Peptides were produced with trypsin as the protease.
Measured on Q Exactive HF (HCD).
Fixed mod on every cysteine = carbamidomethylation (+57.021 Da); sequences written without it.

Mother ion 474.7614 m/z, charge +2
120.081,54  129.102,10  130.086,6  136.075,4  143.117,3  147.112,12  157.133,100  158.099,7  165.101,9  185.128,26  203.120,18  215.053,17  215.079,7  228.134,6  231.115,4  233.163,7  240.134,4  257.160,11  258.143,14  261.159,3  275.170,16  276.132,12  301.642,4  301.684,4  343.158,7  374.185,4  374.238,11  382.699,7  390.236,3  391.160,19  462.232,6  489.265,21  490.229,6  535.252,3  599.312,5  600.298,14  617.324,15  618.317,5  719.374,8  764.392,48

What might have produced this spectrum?
ALFQDVQK (confidence 99%)

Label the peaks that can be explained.
mz,ion
157.133,a2
120.081,Imm-F
764.392,y6
185.128,b2
489.265,y4
391.160,internal-FQD
275.170,y2
617.324,y5
600.298,y5-NH3
258.143,y2-NH3
276.132,internal-FQ
147.112,y1
374.238,y3
257.160,y2-H2O
129.102,y1-H2O
382.699,y6++
343.158,internal-QDV
233.163,internal-LF-CO
228.134,internal-VQ
490.229,internal-FQDV
130.086,y1-NH3
599.312,y5-H2O
374.185,y6-NH3++
261.159,internal-LF

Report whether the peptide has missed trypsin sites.
None present.